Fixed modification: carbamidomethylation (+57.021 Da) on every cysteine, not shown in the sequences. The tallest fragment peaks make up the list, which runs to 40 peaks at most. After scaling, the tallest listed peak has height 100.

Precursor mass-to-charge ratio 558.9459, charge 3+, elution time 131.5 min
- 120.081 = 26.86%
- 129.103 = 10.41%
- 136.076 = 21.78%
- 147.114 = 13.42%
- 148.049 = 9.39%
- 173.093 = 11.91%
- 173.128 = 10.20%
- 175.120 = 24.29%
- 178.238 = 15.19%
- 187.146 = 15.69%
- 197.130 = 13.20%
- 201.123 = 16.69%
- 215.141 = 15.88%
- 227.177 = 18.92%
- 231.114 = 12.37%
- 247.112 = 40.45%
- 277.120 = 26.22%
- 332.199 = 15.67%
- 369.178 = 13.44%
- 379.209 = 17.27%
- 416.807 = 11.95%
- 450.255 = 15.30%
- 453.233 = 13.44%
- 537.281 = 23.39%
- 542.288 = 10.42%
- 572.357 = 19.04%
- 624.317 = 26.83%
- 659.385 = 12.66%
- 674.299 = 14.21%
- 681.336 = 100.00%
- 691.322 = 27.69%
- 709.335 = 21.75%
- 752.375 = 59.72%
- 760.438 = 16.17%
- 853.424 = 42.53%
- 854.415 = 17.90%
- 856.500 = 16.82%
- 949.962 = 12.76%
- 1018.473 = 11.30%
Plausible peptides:
1. QFNFTAITAGSSAFGR - confident
Formula: C75H111N21O23 | Calculated mass: 1673.8162 Da | Precursor error: -0.2 ppm | Protein: Probable electron transfer flavoprotein subunit alpha, mitochondrial (F27D4.1, Q93615) | Residues: 103-118 | Residues whose order the peaks leave open: Q1-A6, F14-G15
Assigned peaks:
- 120.081 = 26.86% = imm F
- 129.103 = 10.41% = ?
- 136.076 = 21.78% = ?
- 147.114 = 13.42% = ?
- 148.049 = 9.39% = ?
- 173.093 = 11.91% = TA internal
- 173.128 = 10.20% = ?
- 175.120 = 24.29% = y1
- 178.238 = 15.19% = ?
- 187.146 = 15.69% = IT-CO internal
- 197.130 = 13.20% = IT-H2O internal
- 201.123 = 16.69% = ?
- 215.141 = 15.88% = IT internal
- 227.177 = 18.92% = ?
- 231.114 = 12.37% = ?
- 247.112 = 40.45% = ?
- 277.120 = 26.22% = ?
- 332.199 = 15.67% = ?
- 369.178 = 13.44% = ?
- 379.209 = 17.27% = y3
- 416.807 = 11.95% = ?
- 450.255 = 15.30% = y4
- 453.233 = 13.44% = ?
- 537.281 = 23.39% = y5
- 542.288 = 10.42% = ?
- 572.357 = 19.04% = ?
- 624.317 = 26.83% = y6
- 659.385 = 12.66% = ?
- 674.299 = 14.21% = ?
- 681.336 = 100.00% = y7
- 691.322 = 27.69% = b6-H2O
- 709.335 = 21.75% = b6
- 752.375 = 59.72% = y8
- 760.438 = 16.17% = ?
- 853.424 = 42.53% = y9
- 854.415 = 17.90% = ?
- 856.500 = 16.82% = ?
- 949.962 = 12.76% = ?
- 1018.473 = 11.30% = ?

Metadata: Source organism: Caenorhabditis elegans. Experimental condition: material: whole body; genotype: wild type; treatment: Pseudomonas lurida MYb11; time: 12 h post L4 (young adult); medium: peptone-free medium plates. The digesting enzyme was trypsin. Fragmentation was carried out by HCD, with Orbitrap Fusion Lumos as the instrument.